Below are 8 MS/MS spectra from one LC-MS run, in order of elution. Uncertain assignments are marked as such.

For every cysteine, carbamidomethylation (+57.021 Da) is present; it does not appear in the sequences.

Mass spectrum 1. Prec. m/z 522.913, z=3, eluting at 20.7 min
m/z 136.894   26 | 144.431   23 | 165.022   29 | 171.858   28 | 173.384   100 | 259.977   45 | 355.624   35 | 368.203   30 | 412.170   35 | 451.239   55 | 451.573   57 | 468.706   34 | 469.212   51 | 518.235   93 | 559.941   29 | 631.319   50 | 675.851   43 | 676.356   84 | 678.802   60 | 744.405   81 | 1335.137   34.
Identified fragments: 355.624 = b6++; 412.170 = b7++; 468.706 = b8++; 518.235 = y5; 631.319 = y6; 744.405 = y7
Best hit: HCM[+15.9949]AHGILLGNDGR
Match confidence: fairly high, 90%
Mods: oxidation on M3
Intensity explained: 32%
Backbone bonds with an ion: 4 of 13
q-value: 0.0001

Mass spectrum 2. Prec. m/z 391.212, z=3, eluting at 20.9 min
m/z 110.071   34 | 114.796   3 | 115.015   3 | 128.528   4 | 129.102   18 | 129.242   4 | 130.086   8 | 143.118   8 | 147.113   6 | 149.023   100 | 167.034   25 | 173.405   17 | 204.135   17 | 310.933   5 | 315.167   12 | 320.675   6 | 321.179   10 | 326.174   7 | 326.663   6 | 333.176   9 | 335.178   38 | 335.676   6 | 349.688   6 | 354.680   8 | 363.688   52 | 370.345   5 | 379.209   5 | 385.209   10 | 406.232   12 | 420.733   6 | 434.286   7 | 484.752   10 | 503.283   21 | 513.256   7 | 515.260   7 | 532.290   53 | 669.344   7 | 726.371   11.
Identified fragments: 110.071 = imm(H); 129.102 = y1-H2O; 130.086 = y1-NH3; 147.113 = y1; 204.135 = y2; 315.167 = y3-H2O; 320.675 = y6++; 326.174 = b5-H2O++; 326.663 = b5-NH3++; 333.176 = y3; 335.178 = b5++; 354.680 = b6-H2O++; 363.688 = b6++; 385.209 = prec-H2O+++; 484.752 = b8++; 503.283 = y5; 515.260 = b4-NH3; 532.290 = b4; 669.344 = b5; 726.371 = b6
Best hit: RFLDHGIEGK
Match confidence: high, 99%
Mods: none
Intensity explained: 59%
Backbone bonds with an ion: 6 of 9
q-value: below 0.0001

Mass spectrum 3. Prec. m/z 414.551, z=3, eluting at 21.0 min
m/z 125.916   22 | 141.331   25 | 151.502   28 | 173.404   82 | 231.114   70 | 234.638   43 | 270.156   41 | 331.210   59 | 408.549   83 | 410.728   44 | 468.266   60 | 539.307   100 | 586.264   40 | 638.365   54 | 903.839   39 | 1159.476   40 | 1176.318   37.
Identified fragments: 234.638 = y4++; 270.156 = y5++; 331.210 = y3; 408.549 = prec-H2O+++; 410.728 = y8-NH3++; 468.266 = y4; 539.307 = y5; 586.264 = b5-H2O; 638.365 = y6
Best hit: QFEQAVAHGVR
Match confidence: fairly high, 90%
Mods: none
Intensity explained: 60%
Backbone bonds with an ion: 4 of 10
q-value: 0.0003

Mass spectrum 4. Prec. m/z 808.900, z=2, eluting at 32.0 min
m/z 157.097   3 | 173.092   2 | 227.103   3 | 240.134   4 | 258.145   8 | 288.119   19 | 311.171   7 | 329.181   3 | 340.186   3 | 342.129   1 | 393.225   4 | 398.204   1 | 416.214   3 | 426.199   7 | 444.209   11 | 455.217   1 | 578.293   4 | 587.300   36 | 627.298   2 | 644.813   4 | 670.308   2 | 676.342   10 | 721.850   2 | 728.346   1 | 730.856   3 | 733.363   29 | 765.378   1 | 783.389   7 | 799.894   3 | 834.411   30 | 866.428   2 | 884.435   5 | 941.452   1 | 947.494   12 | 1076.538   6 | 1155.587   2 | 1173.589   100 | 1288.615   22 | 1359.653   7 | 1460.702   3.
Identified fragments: 157.097 = b2; 173.092 = internal TA; 227.103 = internal PE; 240.134 = b3-H2O; 258.145 = b3; 288.119 = internal TAD; 311.171 = b4-H2O; 329.181 = b4; 340.186 = internal PEL; 342.129 = internal DPE; 393.225 = y3; 416.214 = a5; 426.199 = b5-H2O; 444.209 = b5; 455.217 = internal DPEL; 578.293 = y11-H2O++; 587.300 = y11++; 644.813 = y12++; 670.308 = b7; 676.342 = y6; 721.850 = y14-H2O++; 730.856 = y14++; 733.363 = y7; 765.378 = b8-H2O; 783.389 = b8; 799.894 = prec-H2O++; 834.411 = y8; 866.428 = b9-H2O; 884.435 = b9; 941.452 = b10; 947.494 = y9; 1076.538 = y10; 1155.587 = y11-H2O; 1173.589 = y11; 1288.615 = y12; 1359.653 = y13; 1460.702 = y14
Best hit: GVTADPELTGPADFAR
Match confidence: high, 99%
Mods: none
Intensity explained: 99%
Backbone bonds with an ion: 10 of 15
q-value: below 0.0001

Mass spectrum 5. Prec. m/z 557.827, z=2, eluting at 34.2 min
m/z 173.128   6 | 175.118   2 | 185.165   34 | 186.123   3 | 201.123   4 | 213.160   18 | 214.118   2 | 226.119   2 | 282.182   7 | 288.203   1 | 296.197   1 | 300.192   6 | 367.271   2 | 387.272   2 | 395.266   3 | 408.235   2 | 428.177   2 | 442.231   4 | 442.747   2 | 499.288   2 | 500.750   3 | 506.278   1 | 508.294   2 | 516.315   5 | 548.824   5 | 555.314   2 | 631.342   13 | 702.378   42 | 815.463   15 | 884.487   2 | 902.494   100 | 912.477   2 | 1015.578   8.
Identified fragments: 173.128 = internal LS-CO; 175.118 = y1; 185.165 = a2; 201.123 = internal LS; 213.160 = b2; 282.182 = b3-H2O; 288.203 = y2; 300.192 = b3; 387.272 = y3; 395.266 = b4-H2O; 408.235 = y7++; 442.747 = y8-H2O++; 499.288 = y4-NH3; 508.294 = y9++; 516.315 = y4; 548.824 = prec-H2O++; 631.342 = y5; 702.378 = y6; 815.463 = y7; 884.487 = y8-H2O; 902.494 = y8; 1015.578 = y9
Best hit: VLSIADEVLR
Match confidence: high, 99%
Mods: none
Intensity explained: 93%
Backbone bonds with an ion: 9 of 9
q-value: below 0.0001

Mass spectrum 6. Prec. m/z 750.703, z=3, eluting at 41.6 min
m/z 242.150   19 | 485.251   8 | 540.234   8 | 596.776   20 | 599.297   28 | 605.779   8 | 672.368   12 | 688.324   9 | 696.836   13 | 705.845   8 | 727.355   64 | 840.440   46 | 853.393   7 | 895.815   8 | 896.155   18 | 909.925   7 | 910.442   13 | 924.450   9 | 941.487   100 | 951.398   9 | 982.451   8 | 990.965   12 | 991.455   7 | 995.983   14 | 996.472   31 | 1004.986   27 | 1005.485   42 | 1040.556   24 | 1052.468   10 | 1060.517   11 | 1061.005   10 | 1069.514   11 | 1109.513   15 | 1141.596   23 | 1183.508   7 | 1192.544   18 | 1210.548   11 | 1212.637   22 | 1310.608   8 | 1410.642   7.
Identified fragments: 242.150 = b2; 485.251 = y3; 596.776 = b10-H2O++; 599.297 = y4; 605.779 = b10++; 696.836 = b12-H2O++; 705.845 = b12++; 727.355 = y5; 840.440 = y6; 924.450 = y7-NH3; 941.487 = y7; 995.983 = y16-H2O++; 996.472 = y16-NH3++; 1004.986 = y16++; 1005.485 = y16++ 13C; 1040.556 = y8; 1109.513 = b9; 1141.596 = y9; 1192.544 = b10-H2O; 1210.548 = b10; 1212.637 = y10
Best hit: IQEENHTWATVTLQNYFR
Match confidence: high, 99%
Mods: none
Intensity explained: 75%
Backbone bonds with an ion: 9 of 17
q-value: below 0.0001

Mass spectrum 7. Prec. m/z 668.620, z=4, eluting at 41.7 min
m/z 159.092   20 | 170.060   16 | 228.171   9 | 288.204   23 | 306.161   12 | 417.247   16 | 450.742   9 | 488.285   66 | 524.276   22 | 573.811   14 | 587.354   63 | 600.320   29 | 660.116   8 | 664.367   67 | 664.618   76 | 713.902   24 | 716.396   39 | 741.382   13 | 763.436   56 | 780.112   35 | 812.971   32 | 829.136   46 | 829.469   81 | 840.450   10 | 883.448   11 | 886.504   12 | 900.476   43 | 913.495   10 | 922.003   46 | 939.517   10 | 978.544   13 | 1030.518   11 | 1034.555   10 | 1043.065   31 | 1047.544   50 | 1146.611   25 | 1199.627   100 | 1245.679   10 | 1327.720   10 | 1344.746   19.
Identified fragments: 159.092 = imm(W); 228.171 = internal VK; 288.204 = y2; 306.161 = a2; 417.247 = y3; 450.742 = b7++; 488.285 = y4; 524.276 = b8++; 573.811 = b9++; 587.354 = y5; 600.320 = y11++; 664.367 = y12++; 713.902 = y13++; 716.396 = y6; 763.436 = y14++; 780.112 = y21+++; 812.971 = y15++; 829.136 = y22+++; 829.469 = y22+++ 13C; 883.448 = b7-NH3; 886.504 = y16++; 900.476 = b7; 913.495 = b16-NH3++; 922.003 = b16++; 978.544 = b17++; 1030.518 = b8-NH3; 1034.555 = b18-NH3++; 1043.065 = b18++; 1047.544 = b8; 1146.611 = b9; 1199.627 = y11; 1245.679 = b10; 1327.720 = y12; 1344.746 = b11
Best hit: WFERPLAFVVVKPGTDLEVAELR
Match confidence: high, 99%
Mods: none
Intensity explained: 89%
Backbone bonds with an ion: 14 of 22
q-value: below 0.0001

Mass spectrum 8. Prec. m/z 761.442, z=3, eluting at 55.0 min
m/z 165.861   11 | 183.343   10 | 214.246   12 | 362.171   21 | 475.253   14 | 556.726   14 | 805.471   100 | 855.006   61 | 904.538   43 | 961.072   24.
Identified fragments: 362.171 = b3; 475.253 = b4; 805.471 = y15++; 855.006 = y16++; 904.538 = y17++; 961.072 = y18++
Best hit: FDVLVVPSVVAEAEQIILGKR
Match confidence: low, 60%

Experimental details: Taxonomy: Ferrimicrobium acidiphilum DSM 19497. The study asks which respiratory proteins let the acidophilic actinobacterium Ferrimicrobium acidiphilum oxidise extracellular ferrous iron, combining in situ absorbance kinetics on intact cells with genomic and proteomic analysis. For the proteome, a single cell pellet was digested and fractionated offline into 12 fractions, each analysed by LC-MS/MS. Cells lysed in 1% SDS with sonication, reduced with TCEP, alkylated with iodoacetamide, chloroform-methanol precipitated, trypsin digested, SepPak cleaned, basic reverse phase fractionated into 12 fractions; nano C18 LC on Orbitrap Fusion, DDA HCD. Recorded for this sample: strain: DSM 19497; material: cells. Proteolytic enzyme: trypsin. Fragmentation: HCD; instrument: Orbitrap Fusion.